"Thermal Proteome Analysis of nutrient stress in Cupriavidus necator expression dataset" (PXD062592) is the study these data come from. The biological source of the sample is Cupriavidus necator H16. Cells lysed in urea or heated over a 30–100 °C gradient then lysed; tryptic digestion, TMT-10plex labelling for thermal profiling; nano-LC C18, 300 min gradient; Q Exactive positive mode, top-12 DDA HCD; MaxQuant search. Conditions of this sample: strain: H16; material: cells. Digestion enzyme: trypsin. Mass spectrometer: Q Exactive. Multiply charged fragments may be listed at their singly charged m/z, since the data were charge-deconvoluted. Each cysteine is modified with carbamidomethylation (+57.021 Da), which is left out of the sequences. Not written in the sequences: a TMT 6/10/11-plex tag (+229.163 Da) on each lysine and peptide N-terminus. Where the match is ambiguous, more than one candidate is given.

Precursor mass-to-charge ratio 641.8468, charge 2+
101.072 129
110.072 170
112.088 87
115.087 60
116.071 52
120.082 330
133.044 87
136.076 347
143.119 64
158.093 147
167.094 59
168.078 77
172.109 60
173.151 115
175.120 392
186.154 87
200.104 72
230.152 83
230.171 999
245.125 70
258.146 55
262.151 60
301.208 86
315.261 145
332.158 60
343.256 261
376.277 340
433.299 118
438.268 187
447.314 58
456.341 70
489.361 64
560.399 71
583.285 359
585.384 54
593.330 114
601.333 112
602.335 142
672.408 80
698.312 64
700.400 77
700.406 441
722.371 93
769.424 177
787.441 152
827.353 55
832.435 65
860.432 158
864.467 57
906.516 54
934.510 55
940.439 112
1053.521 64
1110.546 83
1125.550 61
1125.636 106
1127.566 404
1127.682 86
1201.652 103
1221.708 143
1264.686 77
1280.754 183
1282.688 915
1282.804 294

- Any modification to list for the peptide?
  No modifications to list.

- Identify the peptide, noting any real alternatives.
  LIEDSFSSR
Match confidence: 99%

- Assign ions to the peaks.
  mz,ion
230.171,tag ion
1282.688,prec
700.406,b4
175.120,y1
583.285,y5
120.082,F immonium
343.256,b1
769.424,b5-H2O
787.441,b5
158.093,y1-NH3
315.261,a1
940.439,y8
112.088,R-NH3 immonium
456.341,b2
245.125,y2-NH3
698.312,y6
262.151,y2
332.158,y3-NH3
827.353,y7
934.510,b6
585.384,b3
906.516,a6

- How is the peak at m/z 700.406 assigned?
  m/z 700.406 = b4; the first 4 residues (LIED), charge 1+.